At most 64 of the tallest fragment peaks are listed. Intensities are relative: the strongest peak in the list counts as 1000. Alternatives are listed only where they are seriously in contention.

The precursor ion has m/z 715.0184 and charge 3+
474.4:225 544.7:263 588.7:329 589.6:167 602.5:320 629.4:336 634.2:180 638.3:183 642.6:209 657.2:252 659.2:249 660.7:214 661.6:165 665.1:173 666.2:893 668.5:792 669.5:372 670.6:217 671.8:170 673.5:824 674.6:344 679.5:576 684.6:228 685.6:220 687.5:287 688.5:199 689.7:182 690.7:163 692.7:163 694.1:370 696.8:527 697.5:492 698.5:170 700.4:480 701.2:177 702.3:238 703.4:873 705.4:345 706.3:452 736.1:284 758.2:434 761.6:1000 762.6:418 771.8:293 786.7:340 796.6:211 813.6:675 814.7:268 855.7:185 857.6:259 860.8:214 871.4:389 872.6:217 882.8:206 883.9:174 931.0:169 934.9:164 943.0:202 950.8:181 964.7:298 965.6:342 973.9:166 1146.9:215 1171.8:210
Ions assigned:
474.4: y4+
602.5: y5+ +Q
673.5: y6+ +A
786.7: y7+ +L
666.2: y11++
758.2: y13++ +AI
629.4: b6+
700.4: b7+ +A
813.6: b8+ +I
1171.8: b11+ +EDN
679.5: b12++ +W
736.1: b13++ +L
771.8: b14++ +A
871.4: b16++ +QA
796.6: b8-NH3+
674.6: y6+ isotope
701.2: b7+ isotope
814.7: b8+ isotope
Leading candidate: SGNELQAIEDNWLAQADLR (prob. 99%)
Modified residues: none
Monoisotopic mass: 2142.0342 Da
Backbone bonds with an ion: 9 of 18
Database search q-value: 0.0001

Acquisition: Sample organism: Selaginella moellendorffii. Recorded for this sample: run type: fraction series; material: green tissue; extract: native protein extract, size exclusion chromatography; fraction: SEC fraction 20. The sample was digested using trypsin. MS instrument: Orbitrap Fusion Lumos. Fragments were measured at unit resolution, so match them within 0.5 m/z.